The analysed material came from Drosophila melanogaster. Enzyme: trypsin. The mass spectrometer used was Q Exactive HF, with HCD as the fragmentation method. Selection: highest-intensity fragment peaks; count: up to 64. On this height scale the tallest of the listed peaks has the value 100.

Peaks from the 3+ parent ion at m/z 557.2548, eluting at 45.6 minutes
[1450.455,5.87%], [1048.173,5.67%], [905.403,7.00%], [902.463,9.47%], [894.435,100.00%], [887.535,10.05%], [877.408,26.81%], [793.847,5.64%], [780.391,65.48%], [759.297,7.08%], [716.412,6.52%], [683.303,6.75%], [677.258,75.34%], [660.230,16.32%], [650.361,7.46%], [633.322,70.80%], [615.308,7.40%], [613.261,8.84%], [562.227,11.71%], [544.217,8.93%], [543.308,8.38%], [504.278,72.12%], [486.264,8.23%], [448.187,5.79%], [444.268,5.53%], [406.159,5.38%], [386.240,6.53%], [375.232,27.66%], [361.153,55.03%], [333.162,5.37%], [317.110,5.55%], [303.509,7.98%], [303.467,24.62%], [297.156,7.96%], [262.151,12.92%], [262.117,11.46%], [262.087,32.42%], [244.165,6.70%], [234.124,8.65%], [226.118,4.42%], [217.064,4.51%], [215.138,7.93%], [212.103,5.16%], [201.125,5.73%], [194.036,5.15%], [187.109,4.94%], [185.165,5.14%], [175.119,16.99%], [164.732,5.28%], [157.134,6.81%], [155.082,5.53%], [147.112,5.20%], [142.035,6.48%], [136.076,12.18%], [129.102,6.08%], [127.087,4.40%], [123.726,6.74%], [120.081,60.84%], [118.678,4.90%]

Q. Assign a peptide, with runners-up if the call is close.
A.
#1 M(ox)NVSNDVNFEELSR [99%]

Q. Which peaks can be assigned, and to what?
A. immonium F at 120.08, y(1) at 175.12, internal-VS at 187.11, internal-LS at 201.13, internal-NF-28 at 234.12, b(2) at 262.09, internal-NF at 262.12, y(2) at 262.15, b(3)-64 at 297.16, internal-SND at 317.11, a(3) at 333.16, b(3) at 361.15, y(3) at 375.23, internal-FEE at 406.16, b(4) at 448.19, y(4)-18 at 486.26, y(4) at 504.28, b(5)-18 at 544.22, b(5) at 562.23, b(6)-64 at 613.26, y(5)-18 at 615.31, y(5) at 633.32, b(6)-17 at 660.23, b(6) at 677.26, b(7)-17 at 759.30, y(6) at 780.39, y(7)-17 at 877.41, y(7) at 894.44

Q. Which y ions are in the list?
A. y1, y2, y3, y4, y5, y6 and y7.

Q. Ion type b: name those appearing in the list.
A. b2, b3, b4, b5 and b6.